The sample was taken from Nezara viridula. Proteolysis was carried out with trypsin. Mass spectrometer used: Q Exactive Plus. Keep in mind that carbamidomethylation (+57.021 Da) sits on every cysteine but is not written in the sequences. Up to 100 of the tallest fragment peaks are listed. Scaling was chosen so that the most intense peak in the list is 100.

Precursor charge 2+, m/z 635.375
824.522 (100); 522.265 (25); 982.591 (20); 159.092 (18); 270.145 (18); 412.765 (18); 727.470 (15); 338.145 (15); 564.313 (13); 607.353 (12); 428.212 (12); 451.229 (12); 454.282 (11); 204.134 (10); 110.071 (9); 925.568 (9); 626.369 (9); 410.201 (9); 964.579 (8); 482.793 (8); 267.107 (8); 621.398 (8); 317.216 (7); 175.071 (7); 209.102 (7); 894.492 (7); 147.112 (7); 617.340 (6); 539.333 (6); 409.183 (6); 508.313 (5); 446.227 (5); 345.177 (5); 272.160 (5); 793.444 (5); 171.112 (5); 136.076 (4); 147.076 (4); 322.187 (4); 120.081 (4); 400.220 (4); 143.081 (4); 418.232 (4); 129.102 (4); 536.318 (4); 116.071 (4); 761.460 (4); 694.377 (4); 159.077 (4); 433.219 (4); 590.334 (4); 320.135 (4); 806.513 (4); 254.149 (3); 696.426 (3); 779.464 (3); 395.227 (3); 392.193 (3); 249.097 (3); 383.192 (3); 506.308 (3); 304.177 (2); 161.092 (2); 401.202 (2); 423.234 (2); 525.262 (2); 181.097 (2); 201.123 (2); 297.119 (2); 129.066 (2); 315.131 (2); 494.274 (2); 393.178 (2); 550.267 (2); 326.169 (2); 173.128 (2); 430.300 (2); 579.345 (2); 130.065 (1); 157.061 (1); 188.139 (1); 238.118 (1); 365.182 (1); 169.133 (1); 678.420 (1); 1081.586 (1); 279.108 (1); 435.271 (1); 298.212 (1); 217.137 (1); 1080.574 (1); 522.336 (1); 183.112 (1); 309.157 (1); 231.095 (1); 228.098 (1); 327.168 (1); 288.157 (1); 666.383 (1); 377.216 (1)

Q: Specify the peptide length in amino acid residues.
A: Peptide length = 13 residues.

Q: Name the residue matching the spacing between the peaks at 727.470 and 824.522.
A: The gap comes to 97.052. The residue that fits is proline (P), residue mass 97.053.

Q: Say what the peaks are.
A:
- 147.11: y1 +K
- 204.13: y2 +G
- 317.22: y3 +L
- 430.30: y4 +L
- 727.47: y7 +PSL
- 824.52: y8 +P
- 412.77: y8++
- 925.57: y9 +T
- 982.59: y10 +G
- 175.07: b2 +SS
- 288.16: b3 +L
- 345.18: b4 +G
- 446.23: b5 +T
- 129.10: y1-H2O
- 806.51: y8-H2O
- 454.28: y9-H2O++
- 964.58: y10-H2O
- 482.79: y10-H2O++
- 539.33: y11-H2O++
- 157.06: b2-H2O
- 270.15: b3-H2O
- 327.17: b4-H2O
- 428.21: b5-H2O
- 525.26: b6-H2O
- 147.08: a2
- 418.23: a5
- 626.37: precursor-H2O++
- 159.08: int GT
- 171.11: int LG
- 173.13: int SL-CO
- 183.11: int SL-H2O
- 201.12: int SL
- 254.15: int LGT-H2O
- 272.16: int LGT
- 383.19: int TPPS
- 395.23: int PPSL
- 508.31: int PPSLL
- 621.40: int PPSLLL

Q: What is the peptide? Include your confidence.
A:
1. SSLGTPPSLLLGK - near certain

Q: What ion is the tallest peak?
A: Assignment for m/z 824.522: y8, i.e. the last 8 residues (PPSLLLGK), charge 1+.